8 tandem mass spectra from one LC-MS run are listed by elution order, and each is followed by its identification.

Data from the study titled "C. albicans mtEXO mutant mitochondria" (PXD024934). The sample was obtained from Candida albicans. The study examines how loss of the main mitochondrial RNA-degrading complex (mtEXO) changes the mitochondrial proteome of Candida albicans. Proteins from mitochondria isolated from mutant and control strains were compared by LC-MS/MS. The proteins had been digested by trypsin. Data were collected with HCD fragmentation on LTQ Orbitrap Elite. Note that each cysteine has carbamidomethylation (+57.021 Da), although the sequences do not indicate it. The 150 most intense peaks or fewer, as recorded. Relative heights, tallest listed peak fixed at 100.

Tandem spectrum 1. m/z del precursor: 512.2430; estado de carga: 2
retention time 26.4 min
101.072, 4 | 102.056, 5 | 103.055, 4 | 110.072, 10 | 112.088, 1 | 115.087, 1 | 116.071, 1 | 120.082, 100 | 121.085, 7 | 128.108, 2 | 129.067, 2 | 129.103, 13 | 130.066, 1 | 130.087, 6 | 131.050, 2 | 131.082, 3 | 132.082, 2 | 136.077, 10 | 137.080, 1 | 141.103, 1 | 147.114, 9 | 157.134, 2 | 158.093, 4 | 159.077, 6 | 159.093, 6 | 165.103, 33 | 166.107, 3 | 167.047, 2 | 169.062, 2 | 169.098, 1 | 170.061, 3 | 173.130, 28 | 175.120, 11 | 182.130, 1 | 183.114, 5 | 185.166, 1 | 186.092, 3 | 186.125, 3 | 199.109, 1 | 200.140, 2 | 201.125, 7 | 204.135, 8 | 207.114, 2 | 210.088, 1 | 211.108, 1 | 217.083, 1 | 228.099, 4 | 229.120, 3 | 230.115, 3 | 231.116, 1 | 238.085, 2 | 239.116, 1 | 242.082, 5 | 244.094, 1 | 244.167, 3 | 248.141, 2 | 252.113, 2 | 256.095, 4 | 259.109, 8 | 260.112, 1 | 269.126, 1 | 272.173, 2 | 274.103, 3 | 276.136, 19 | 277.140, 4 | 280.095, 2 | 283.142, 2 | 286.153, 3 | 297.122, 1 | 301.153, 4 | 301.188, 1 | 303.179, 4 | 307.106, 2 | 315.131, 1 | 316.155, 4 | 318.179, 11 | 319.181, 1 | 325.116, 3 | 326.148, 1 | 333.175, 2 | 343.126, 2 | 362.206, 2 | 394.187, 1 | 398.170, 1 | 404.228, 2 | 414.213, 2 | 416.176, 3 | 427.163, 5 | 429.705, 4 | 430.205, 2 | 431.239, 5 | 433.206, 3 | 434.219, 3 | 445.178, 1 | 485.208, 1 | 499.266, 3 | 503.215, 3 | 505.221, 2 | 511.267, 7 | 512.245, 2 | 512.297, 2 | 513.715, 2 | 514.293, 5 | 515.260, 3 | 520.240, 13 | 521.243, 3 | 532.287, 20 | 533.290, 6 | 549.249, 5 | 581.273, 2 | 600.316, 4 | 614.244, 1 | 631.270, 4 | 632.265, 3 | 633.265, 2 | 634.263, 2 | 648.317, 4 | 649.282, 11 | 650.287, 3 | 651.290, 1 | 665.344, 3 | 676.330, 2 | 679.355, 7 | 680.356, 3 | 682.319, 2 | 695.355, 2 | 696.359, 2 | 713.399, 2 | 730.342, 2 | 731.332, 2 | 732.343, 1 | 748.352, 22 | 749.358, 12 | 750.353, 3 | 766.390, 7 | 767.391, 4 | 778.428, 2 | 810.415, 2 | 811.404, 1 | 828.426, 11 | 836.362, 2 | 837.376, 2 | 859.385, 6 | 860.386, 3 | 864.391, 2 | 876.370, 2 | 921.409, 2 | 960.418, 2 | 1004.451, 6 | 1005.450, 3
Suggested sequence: FQVESDNGK, almost certain, 99%
Monoisotopic mass: 1022.4669 Da; Organism: Candida albicans
Labelled peaks:
ion	m/z
immonium Q	101.072
immonium E	102.056
immonium F	120.082
immonium F iso1	121.085
y1-H2O	129.103
y1-NH3	130.087
y1	147.114
y2-H2O	186.125
y2	204.135
a2	248.141
b2-NH3	259.109
b2-NH3 iso1	260.112
b2	276.136
b2 iso1	277.140
y3-NH3	301.153
int(VES)	316.155
y3	318.179
y3 iso1	319.181
y4-NH3	416.176
y8-H2O(2+)	429.705
y8-H2O(2+) iso1	430.205
y4	433.206
y5-NH3	503.215
p(2+)	512.245
y5	520.240
y5 iso1	521.243
y6-H2O	631.270
y6	649.282
y6 iso1	650.287
y6 iso2	651.290
y7-H2O	730.342
y7-NH3	731.332
y7	748.352
y7 iso1	749.358
y8-NH3	859.385
y8-NH3 iso1	860.386
Probable second peptide in the scan: TGDTVDQMR (2+, m/z 511.74): b2 159.077, y1 175.120, b3 274.103, y3 434.219, y4 549.249, y5 648.317, y7 864.391, y8 921.409

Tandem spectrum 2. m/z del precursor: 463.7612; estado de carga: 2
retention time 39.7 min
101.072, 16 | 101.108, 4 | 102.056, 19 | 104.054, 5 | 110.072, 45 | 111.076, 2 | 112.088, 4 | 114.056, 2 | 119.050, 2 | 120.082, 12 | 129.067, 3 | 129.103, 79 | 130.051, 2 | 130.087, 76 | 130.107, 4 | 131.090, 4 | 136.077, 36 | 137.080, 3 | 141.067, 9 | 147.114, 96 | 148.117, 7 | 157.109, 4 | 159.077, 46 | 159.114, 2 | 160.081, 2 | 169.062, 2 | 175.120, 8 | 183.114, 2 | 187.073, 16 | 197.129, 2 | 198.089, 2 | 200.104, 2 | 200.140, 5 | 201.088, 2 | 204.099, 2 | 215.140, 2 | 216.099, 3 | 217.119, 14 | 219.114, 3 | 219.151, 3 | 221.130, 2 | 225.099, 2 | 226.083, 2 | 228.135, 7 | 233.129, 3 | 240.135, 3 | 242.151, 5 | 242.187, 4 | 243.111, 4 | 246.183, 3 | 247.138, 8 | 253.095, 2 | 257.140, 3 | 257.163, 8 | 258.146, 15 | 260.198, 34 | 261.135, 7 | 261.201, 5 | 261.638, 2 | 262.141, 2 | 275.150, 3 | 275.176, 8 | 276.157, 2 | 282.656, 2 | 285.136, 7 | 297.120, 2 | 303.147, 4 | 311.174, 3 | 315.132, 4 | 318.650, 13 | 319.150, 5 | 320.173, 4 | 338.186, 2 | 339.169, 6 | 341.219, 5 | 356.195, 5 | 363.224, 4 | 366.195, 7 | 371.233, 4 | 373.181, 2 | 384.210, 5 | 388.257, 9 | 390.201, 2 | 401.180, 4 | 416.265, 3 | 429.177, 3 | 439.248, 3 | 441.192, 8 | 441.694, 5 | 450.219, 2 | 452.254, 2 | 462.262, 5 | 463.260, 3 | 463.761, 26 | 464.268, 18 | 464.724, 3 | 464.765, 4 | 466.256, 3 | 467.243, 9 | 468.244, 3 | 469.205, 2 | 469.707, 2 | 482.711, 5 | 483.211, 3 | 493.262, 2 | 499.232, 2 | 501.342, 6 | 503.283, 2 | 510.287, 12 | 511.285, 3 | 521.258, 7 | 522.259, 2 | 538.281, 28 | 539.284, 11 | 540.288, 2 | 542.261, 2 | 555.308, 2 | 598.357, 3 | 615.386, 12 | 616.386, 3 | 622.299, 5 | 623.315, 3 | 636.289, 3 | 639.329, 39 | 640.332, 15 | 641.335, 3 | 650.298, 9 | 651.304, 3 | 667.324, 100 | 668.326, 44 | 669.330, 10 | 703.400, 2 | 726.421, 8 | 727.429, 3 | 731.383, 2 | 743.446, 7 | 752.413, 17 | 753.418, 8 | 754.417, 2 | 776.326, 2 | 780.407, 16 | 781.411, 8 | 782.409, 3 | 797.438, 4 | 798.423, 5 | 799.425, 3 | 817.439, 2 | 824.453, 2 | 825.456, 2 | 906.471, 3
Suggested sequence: RYFAELK, almost certain, 99%
Monoisotopic mass: 925.5022 Da; Organism: Candida albicans
Labelled peaks:
ion	m/z
immonium K	101.108
immonium E	102.056
immonium R-NH3	112.088
immonium F	120.082
y1-H2O	129.103
y1-NH3	130.087
y1-H2O iso1	130.107
y1-NH3 iso1	131.090
immonium Y	136.077
immonium Y iso1	137.080
y1	147.114
y1 iso1	148.117
int(AE)	201.088
int(FA)	219.114
y2-H2O	242.187
y2	260.198
y2 iso1	261.201
b2-NH3	303.147
b2	320.173
y3-H2O	371.233
a3	439.248
b3-NH3	450.219
p(2+)	463.761
b3	467.243
b3 iso1	468.244
a4	510.287
a4 iso1	511.285
b4-NH3	521.258
b4-NH3 iso1	522.259
b4	538.281
b4 iso1	539.284
b4 iso2	540.288
a5	639.329
a5 iso1	640.332
a5 iso2	641.335
b5-NH3	650.298
b5-NH3 iso1	651.304
b5	667.324
b5 iso1	668.326
b5 iso2	669.330
a6	752.413
a6 iso1	753.418
a6 iso2	754.417
b6	780.407
b6 iso1	781.411
b6 iso2	782.409

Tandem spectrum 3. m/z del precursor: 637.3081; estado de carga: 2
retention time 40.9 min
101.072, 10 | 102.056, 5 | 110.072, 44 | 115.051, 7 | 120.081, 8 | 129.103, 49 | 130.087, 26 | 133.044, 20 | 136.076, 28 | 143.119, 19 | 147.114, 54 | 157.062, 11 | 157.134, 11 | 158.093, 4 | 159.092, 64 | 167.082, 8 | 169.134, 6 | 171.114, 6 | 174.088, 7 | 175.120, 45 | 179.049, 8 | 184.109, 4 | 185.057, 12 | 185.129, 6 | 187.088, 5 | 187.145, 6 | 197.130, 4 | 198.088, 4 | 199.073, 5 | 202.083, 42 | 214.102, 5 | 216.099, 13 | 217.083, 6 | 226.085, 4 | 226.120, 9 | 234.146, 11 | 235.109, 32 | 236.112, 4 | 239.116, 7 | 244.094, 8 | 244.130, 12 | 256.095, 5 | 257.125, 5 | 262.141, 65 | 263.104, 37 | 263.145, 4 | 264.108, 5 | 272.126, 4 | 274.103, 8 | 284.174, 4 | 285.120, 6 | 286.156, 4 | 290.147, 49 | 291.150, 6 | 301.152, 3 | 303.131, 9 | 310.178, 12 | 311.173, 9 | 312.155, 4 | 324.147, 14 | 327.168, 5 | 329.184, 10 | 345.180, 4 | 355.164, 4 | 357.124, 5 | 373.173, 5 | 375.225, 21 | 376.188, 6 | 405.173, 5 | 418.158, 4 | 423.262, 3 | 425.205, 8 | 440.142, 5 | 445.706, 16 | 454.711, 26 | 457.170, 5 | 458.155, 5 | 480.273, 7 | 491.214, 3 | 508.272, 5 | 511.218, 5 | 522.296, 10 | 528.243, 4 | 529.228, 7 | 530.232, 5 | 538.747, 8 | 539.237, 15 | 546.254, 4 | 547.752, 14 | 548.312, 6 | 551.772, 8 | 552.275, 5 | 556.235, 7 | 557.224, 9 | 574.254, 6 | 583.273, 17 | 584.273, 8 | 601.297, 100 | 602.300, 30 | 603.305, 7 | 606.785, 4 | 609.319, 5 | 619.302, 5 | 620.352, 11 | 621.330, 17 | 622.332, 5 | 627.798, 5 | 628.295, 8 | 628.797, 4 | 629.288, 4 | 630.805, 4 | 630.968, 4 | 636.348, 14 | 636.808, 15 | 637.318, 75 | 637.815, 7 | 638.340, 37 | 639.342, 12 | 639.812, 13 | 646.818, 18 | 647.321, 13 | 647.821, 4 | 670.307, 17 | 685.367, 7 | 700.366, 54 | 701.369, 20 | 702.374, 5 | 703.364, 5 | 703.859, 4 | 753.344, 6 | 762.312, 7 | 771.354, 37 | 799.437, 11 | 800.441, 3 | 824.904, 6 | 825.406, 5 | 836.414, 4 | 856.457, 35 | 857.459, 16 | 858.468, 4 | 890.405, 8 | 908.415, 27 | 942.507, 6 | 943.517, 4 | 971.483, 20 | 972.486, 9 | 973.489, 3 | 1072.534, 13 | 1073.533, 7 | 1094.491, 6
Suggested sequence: SNTDGVVPVDDR, almost certain, 99%
Monoisotopic mass: 1272.5946 Da; Organism: Candida albicans
Labelled peaks:
ion	m/z
y1-NH3	158.093
a2	174.088
y1	175.120
b2-NH3	185.057
b2	202.083
int(TDG-H2O)	256.095
int(DGV)	272.126
int(TDG)	274.103
b3-H2O	285.120
y2	290.147
y2 iso1	291.150
b3	303.131
int(PVD)	312.155
int(TDGV)	373.173
y3	405.173
b4	418.158
b5-H2O	457.170
b5-NH3	458.155
a6	546.254
b6-H2O	556.235
b6-NH3	557.224
b6	574.254
y5	601.297
y5 iso1	602.300
y5 iso2	603.305
y6	700.366
y6 iso1	701.369
y6 iso2	702.374
b8-NH3	753.344
y7	799.437
y7 iso1	800.441
y8	856.457
y8 iso1	857.459
y8 iso2	858.468
y9	971.483
y9 iso1	972.486
y9 iso2	973.489
y10	1072.534
y10 iso1	1073.533

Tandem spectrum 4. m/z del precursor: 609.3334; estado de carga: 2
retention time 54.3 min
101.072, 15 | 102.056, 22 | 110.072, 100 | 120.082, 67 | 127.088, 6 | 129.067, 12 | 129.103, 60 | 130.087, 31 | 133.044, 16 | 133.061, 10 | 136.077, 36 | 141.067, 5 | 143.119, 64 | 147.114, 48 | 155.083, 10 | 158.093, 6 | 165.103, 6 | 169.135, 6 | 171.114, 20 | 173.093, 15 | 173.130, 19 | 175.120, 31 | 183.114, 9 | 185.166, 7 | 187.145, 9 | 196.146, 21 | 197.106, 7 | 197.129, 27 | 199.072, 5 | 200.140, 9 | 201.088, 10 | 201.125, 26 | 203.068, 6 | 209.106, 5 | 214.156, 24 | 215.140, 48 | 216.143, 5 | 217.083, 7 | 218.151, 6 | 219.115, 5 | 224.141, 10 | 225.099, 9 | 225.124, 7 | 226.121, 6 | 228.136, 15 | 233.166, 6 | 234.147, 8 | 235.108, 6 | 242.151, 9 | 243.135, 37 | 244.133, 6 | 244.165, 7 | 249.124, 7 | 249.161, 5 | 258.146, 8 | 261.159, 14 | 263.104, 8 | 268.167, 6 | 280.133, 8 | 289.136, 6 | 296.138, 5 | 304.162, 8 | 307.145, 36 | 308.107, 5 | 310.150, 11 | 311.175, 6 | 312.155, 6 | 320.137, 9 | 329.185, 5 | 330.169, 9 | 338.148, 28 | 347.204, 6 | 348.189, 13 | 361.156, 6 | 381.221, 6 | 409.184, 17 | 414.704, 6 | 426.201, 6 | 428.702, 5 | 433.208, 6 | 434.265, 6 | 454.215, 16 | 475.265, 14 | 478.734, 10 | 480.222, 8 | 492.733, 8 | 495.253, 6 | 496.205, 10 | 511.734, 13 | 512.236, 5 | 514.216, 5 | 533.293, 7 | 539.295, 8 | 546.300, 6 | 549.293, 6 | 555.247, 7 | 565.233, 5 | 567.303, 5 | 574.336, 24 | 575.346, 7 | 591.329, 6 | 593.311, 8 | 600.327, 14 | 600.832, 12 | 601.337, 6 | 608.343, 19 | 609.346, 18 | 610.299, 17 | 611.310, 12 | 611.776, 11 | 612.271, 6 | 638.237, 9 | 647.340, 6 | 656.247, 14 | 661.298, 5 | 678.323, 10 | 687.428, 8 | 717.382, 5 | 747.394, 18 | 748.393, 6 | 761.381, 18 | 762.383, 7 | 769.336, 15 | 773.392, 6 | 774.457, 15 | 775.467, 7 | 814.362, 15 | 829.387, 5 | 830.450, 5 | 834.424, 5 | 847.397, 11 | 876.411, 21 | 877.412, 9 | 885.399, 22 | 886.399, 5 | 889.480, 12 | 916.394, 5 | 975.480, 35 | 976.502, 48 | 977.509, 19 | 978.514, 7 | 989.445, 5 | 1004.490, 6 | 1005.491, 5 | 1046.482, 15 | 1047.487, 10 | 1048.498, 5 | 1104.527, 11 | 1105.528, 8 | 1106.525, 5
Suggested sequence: QLSDSIVQTAR, highly likely, 90%
Monoisotopic mass: 1216.6412 Da; Organism: Candida albicans
Labelled peaks:
ion	m/z
a1	101.072
y1-NH3	158.093
y1	175.120
a2	214.156
b2-H2O	224.141
b2-NH3	225.124
b2	242.151
b3-H2O	311.175
b3-NH3	312.155
b3	329.185
y3	347.204
b4-H2O	426.201
y4	475.265
b5-NH3	514.216
y5	574.336
p-H2O(2+)	600.327
p-H2O(2+) iso1	600.832
p-H2O(2+) iso2	601.337
y6	687.428
y7	774.457
y8	889.480
y9	976.502
y9 iso1	977.509
y9 iso2	978.514
Probable second peptide in the scan: IEVDNTLEER (2+, m/z 609.31): b2 243.135, y2 304.162, y3 433.208, y5 647.340, y6 761.381, y7 876.411, y8 975.480, y9 1104.527

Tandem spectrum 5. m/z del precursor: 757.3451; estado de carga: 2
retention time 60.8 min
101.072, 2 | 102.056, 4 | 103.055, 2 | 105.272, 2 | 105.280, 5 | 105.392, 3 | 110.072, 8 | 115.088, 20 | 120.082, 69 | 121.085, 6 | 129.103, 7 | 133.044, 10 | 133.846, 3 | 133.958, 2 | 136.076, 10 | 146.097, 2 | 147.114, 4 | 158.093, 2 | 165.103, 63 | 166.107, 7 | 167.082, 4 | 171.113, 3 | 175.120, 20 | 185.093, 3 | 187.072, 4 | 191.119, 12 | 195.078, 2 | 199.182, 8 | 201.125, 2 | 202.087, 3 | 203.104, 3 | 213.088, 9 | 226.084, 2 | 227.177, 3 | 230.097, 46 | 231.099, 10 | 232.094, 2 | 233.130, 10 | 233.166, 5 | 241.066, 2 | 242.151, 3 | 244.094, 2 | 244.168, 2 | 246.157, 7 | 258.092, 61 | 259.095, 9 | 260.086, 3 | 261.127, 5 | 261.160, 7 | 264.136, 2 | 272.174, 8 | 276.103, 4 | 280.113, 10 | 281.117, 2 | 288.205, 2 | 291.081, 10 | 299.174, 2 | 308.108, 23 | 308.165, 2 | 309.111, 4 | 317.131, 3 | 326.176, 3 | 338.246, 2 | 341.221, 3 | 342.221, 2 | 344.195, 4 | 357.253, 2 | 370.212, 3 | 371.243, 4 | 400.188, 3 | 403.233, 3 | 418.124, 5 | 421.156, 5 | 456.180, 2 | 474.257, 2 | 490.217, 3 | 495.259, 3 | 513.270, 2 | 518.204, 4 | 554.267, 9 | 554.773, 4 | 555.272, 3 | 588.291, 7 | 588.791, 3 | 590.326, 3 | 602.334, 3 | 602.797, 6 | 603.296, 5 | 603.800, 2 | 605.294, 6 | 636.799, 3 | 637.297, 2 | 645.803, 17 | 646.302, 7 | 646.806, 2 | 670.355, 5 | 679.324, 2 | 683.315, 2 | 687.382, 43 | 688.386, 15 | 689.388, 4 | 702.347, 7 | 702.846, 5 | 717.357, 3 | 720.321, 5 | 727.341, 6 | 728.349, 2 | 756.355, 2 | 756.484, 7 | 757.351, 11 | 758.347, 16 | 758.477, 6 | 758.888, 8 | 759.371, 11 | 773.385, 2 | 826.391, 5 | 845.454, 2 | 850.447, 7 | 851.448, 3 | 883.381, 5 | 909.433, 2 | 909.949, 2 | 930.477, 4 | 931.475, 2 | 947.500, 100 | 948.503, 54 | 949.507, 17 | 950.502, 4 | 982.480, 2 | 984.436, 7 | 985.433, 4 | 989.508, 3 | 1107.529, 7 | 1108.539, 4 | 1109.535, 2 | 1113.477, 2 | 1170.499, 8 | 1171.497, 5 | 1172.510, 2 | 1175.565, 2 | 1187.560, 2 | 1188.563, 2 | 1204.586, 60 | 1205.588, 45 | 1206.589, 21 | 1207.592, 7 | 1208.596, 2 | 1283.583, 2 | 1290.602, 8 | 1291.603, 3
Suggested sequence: ETLGETYDSDIDR, highly likely, 90%
Monoisotopic mass: 1512.6580 Da; Organism: Candida albicans
Labelled peaks:
ion	m/z
a1	102.056
immonium Y	136.076
y1-NH3	158.093
y1	175.120
a2	203.104
b2-H2O	213.088
b3-H2O	326.176
y3	403.233
y5	605.294
y6	720.321
y7	883.381
y8	984.436
y8 iso1	985.433
y9	1113.477
y10	1170.499
y10 iso1	1171.497
y10 iso2	1172.510
y11	1283.583

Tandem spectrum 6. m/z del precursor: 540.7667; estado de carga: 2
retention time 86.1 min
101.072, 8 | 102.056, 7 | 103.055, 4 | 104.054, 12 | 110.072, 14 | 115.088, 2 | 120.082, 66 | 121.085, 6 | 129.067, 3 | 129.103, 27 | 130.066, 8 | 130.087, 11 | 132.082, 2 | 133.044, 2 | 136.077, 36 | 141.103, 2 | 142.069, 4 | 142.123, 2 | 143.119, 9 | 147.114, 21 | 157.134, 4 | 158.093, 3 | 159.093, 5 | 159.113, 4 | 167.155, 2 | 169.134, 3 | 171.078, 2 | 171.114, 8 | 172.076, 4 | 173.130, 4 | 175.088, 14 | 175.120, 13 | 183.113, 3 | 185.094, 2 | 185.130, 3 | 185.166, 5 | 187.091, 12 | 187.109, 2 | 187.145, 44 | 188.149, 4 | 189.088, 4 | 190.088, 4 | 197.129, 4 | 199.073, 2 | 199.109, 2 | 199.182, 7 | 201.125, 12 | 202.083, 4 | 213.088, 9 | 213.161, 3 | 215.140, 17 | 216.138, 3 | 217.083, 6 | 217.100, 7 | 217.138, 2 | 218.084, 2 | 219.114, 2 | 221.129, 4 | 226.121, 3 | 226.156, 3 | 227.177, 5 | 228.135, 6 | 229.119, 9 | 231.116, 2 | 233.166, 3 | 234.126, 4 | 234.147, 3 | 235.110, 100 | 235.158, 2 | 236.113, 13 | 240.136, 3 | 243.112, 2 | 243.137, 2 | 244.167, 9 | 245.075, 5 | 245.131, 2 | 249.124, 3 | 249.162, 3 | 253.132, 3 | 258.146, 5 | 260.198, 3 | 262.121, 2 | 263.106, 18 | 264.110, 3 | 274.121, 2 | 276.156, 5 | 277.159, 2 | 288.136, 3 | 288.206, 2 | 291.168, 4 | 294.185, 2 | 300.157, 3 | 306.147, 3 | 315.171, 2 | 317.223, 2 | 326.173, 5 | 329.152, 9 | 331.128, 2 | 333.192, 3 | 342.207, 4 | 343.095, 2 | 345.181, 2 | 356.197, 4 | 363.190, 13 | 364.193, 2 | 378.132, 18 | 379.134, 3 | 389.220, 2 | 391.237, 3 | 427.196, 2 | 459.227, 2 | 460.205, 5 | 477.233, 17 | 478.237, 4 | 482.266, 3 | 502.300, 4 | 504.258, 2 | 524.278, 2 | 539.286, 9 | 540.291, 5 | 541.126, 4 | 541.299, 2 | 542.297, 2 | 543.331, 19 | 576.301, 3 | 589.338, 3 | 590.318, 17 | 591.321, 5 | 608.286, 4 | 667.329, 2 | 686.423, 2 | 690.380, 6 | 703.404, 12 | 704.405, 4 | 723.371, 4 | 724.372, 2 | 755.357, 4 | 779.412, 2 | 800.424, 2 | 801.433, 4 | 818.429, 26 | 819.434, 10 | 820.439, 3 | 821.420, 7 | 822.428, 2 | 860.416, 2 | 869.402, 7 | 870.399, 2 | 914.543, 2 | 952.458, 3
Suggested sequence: DFDLLNSEK, almost certain, 99%
Monoisotopic mass: 1079.5135 Da; Organism: Candida albicans
Labelled peaks:
ion	m/z
immonium E	102.056
immonium F	120.082
immonium F iso1	121.085
y1-H2O	129.103
y1-NH3	130.087
y1	147.114
a2	235.110
a2 iso1	236.113
y2-H2O	258.146
b2	263.106
b2 iso1	264.110
y2	276.156
y2 iso1	277.159
int(LNS)	315.171
int(NSE)	331.128
int(DLL)	342.207
y3-H2O	345.181
y3	363.190
y3 iso1	364.193
b3	378.132
b3 iso1	379.134
y4-H2O	459.227
y4-NH3	460.205
y4	477.233
y4 iso1	478.237
y5	590.318
y5 iso1	591.321
y6	703.404
y6 iso1	704.405
y7-H2O	800.424
y7	818.429
y7 iso1	819.434
y7 iso2	820.439

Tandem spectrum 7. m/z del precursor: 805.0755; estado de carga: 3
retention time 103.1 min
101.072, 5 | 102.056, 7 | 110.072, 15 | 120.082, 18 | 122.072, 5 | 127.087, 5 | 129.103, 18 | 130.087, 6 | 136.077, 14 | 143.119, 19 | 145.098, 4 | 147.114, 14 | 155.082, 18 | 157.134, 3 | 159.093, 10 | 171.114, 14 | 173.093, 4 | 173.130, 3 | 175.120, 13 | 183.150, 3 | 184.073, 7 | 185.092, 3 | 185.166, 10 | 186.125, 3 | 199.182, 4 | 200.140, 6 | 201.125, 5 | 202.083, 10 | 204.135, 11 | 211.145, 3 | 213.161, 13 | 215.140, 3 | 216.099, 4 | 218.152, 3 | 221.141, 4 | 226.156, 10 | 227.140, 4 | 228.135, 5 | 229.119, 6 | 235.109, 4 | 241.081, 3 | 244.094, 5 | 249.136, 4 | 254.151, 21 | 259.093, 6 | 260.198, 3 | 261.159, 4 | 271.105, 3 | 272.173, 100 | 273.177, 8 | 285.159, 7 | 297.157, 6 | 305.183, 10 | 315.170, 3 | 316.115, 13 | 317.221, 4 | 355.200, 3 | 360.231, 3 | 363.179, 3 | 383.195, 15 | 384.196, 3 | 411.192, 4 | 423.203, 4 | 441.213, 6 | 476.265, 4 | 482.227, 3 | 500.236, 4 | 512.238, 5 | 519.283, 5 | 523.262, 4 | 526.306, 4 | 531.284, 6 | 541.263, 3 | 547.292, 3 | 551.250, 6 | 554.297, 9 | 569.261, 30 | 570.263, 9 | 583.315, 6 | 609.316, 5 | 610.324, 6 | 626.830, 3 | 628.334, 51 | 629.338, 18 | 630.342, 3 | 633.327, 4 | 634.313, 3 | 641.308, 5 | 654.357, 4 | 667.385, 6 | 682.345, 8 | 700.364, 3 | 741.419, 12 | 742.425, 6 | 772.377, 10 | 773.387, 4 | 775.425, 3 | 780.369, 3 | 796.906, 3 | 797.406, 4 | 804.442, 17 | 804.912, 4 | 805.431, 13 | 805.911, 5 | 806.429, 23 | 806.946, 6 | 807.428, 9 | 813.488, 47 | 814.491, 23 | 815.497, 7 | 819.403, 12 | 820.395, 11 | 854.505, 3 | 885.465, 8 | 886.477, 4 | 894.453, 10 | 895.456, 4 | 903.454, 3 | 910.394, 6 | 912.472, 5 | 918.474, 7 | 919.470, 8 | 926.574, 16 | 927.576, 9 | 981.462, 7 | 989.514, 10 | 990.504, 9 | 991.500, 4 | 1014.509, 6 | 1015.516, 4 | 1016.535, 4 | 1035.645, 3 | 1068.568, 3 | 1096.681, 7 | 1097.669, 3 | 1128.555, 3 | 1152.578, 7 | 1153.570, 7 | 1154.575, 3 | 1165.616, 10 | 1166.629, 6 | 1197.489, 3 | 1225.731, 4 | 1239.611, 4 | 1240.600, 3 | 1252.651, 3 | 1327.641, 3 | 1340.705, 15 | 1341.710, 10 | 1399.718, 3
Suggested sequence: ALTHWYIETNENSILPPSEAK, almost certain, 98%
Monoisotopic mass: 2412.1961 Da; Organism: Candida albicans
Labelled peaks:
ion	m/z
immonium E	102.056
immonium H	110.072
y1-H2O	129.103
y1-NH3	130.087
immonium Y	136.077
y1	147.114
a2	157.134
immonium W	159.093
y2-H2O	200.140
y2-NH3	201.125
y2	218.152
int(NSI-H2O)	297.157
int(NSI)	315.170
int(PPSE)	411.192
int(PPSEA)	482.227
y10-H2O(2+)	519.283
y5	531.284
b5	609.316
y6-H2O	610.324
y6	628.334
y6 iso1	629.338
y6 iso2	630.342
y13(2+)	700.364
y7	741.419
y7 iso1	742.425
b6	772.377
b6 iso1	773.387
b13(2+)	780.369
y8	854.505
b7	885.465
y16-NH3(2+)	894.453
b17(2+)	990.504
b8	1014.509
b8 iso1	1015.516
y13	1399.718

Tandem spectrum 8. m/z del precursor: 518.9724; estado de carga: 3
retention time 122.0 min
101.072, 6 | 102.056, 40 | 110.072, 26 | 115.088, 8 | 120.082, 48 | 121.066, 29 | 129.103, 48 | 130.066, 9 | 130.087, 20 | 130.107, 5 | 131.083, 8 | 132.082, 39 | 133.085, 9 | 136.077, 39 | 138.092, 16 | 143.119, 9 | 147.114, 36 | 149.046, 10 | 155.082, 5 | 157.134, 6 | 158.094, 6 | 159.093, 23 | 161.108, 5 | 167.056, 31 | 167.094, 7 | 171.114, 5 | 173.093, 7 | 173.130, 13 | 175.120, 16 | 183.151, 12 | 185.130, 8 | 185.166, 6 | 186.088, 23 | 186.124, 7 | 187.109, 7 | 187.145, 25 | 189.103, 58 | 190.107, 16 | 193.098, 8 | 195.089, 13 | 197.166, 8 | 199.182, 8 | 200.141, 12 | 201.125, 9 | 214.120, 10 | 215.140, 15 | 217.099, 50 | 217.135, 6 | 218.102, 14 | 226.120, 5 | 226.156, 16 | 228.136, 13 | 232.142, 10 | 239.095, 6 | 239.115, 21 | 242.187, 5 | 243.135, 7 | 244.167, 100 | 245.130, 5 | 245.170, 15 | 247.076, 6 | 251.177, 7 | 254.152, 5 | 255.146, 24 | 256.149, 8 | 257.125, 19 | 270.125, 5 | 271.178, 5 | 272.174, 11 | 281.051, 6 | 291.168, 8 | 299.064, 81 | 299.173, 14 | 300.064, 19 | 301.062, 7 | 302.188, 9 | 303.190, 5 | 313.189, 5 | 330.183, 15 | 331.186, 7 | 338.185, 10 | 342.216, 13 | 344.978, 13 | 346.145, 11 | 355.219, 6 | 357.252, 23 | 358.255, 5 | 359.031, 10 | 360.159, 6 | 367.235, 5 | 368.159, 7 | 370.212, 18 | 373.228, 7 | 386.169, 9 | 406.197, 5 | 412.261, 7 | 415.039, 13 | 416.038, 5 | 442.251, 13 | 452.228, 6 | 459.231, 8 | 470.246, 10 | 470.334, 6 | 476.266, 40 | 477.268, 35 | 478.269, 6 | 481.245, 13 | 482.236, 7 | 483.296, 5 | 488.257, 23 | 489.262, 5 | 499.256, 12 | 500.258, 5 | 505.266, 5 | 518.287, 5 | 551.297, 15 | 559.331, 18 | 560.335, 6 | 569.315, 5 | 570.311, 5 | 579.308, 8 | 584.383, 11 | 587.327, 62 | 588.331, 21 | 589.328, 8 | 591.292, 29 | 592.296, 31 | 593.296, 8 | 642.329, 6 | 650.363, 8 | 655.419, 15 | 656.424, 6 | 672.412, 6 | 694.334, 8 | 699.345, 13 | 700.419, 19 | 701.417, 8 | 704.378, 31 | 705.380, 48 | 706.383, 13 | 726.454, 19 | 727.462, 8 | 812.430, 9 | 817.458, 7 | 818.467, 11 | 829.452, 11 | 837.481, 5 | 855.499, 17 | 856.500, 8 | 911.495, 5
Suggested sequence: KLMDVIEAANILPK, almost certain, 99%
Monoisotopic mass: 1553.8851 Da; Organism: Candida albicans
Labelled peaks:
ion	m/z
immonium E	102.056
y1-H2O	129.103
y1-NH3	130.087
y1-H2O iso1	130.107
y1	147.114
y2-H2O	226.156
b2	242.187
y2	244.167
y2 iso1	245.170
int(AAN)	257.125
int(ANI)	299.173
int(MDV)	346.145
b3-H2O	355.219
y3	357.252
y3 iso1	358.255
int(LMD)	360.159
int(AANI)	370.212
b3	373.228
int(EAAN)	386.169
int(ANIL)	412.261
int(LMDV)	459.231
b4-H2O	470.246
y4	470.334
b4	488.257
b4 iso1	489.262
a5	559.331
a5 iso1	560.335
b5-H2O	569.315
y5	584.383
b5	587.327
b5 iso1	588.331
y6	655.419
y6 iso1	656.424
y7	726.454
y7 iso1	727.462
b7-NH3	812.430
b7	829.452
y8-H2O	837.481
y8	855.499
y8 iso1	856.500